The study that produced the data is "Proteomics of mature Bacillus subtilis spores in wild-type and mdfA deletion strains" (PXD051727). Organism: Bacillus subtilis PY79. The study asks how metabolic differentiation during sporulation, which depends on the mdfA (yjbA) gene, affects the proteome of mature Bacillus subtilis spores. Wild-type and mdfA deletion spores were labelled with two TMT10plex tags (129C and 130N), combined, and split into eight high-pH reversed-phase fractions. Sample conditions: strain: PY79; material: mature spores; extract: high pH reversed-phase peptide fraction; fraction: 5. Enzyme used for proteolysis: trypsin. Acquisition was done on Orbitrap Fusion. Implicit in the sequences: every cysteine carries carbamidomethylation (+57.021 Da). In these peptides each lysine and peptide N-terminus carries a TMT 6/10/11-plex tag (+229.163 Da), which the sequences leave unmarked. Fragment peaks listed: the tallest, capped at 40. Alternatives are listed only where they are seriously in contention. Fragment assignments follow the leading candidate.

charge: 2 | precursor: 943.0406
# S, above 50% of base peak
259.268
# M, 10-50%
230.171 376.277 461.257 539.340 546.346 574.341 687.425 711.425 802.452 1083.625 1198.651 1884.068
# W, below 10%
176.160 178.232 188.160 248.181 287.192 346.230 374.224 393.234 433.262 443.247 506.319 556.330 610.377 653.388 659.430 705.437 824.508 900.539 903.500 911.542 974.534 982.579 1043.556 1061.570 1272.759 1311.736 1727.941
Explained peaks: 230.171 cleaved tag, 287.192 b1, 346.230 a2, 374.224 b2, 376.277 y1, 433.262 a3, 443.247 b3-18, 461.257 b3, 539.340 y2, 546.346 a4, 556.330 b4-18, 574.341 b4, 610.377 y3, 659.430 a5, 687.425 b5, 711.425 y4, 802.452 b6, 824.508 y5, 903.500 b7, 911.542 y6, 974.534 b8, 982.579 y7, 1043.556 b9-18, 1061.570 b9, 1083.625 y8, 1198.651 y9, 1311.736 y10
Ranking: {"GSSIIN[+0.9840]TASITAYK": "99%"}
Share of listed intensity explained: 64%
Protein: Uncharacterized oxidoreductase YhxC (yhxC, P40397)